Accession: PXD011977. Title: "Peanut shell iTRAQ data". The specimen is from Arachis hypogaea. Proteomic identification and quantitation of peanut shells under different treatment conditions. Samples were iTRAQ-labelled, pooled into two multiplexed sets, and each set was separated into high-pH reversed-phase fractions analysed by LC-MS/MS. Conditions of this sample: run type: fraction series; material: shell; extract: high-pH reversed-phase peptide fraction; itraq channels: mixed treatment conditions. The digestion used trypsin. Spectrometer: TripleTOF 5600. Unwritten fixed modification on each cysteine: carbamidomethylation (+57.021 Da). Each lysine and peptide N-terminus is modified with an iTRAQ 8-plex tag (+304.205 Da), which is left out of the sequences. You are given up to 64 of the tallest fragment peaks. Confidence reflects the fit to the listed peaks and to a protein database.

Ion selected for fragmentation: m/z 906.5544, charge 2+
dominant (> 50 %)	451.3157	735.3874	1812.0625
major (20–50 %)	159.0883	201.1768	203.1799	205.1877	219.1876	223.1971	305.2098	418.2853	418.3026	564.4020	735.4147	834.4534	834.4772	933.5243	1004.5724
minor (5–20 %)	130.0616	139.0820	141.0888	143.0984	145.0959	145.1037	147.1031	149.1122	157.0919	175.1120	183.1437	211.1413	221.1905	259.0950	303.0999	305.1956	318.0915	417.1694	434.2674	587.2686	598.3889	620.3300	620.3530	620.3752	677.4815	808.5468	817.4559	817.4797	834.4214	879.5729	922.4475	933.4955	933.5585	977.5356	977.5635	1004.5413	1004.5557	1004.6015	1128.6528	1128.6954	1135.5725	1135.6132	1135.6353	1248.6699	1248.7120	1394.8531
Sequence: ISDDVVAMLLK
Probability correct: 99%
Formula: C67[13C]14H142N18[15N]2O23S
Calculated mass: 1811.0688 Da
Precursor mass error: +14.0 ppm
Explained intensity: 27%
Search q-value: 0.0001
Source protein: V-type proton ATPase subunit G (Ahy_A02g005487, A0A445E6W3)
Taxon: Arachis hypogaea
Neutral mass: 1811.094 Da
Labelled peaks:
ion	m/z
internal SDD	318.0915
b1	418.3026
y1	451.3157
y2	564.4020
b3	620.3530
y3	677.4815
b4	735.3874
b5	834.4534
y5	879.5729
b6	933.5243
b7	1004.5557
b8	1135.6132
b9	1248.6699